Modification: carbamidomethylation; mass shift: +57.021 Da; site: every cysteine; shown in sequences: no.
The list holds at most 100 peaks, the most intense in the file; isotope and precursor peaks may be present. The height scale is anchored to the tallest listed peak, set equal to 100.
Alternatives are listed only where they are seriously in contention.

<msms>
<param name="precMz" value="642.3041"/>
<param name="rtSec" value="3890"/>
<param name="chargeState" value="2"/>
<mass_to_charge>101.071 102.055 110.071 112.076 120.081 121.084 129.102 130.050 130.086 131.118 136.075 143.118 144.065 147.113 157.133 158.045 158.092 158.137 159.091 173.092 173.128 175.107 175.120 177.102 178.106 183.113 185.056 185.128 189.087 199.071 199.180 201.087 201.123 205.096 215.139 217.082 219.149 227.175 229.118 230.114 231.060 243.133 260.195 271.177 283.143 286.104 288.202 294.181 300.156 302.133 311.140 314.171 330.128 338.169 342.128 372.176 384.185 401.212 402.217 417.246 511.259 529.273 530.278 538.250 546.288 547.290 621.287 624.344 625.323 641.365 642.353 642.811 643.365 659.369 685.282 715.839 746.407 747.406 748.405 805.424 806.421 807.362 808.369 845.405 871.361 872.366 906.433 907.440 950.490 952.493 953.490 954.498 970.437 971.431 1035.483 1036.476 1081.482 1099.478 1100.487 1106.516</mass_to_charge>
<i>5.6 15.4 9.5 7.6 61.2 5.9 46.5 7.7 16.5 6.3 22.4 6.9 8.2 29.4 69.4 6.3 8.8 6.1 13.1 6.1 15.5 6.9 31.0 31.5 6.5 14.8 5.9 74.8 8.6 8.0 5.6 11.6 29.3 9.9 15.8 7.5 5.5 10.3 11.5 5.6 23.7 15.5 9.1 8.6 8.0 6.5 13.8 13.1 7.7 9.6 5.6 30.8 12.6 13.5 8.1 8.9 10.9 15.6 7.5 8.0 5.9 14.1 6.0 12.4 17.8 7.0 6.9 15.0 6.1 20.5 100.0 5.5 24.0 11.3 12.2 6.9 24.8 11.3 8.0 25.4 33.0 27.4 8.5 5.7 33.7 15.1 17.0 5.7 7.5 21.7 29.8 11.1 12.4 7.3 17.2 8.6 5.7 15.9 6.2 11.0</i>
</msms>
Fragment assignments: 147.113 y(1), 294.181 y(2), 538.250 y(4), 685.282 y(5), 871.361 y(6), 970.437 y(7), 1099.478 y(8), 185.128 b(2), 314.171 b(3), 129.102 y(1)-H2O, 130.086 y(1)-NH3, 621.287 y(5)-CH4SO, 807.362 y(6)-CH4SO, 906.433 y(7)-CH4SO, 1035.483 y(8)-CH4SO, 1106.516 y(9)-CH4SO, 157.133 a(2), 300.156 AEV internal, 102.055 immonium E, 120.081 immonium F, 159.091 immonium W, 121.084 immonium F isotope, 158.137 a(2) isotope, 808.369 y(6)-CH4SO isotope, 872.366 y(6) isotope, 907.440 y(7)-CH4SO isotope, 1100.487 y(8) isotope
ID: LAEVWM(+15.99)DEFK
Reliability: 0.99
Other contenders: none
Modified residues: oxidation on M6
Monoisotopic mass: 1282.5904 Da
Precursor mass error: +2.5 ppm
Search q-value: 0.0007

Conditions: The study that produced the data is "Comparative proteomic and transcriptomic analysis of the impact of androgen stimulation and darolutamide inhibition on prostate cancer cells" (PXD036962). The sample was taken from Homo sapiens. The sample: strain: VCaP; material: prostate cancer cell line. Digested with trypsin. Instrument used: Q Exactive Plus. Fragmentation used: HCD.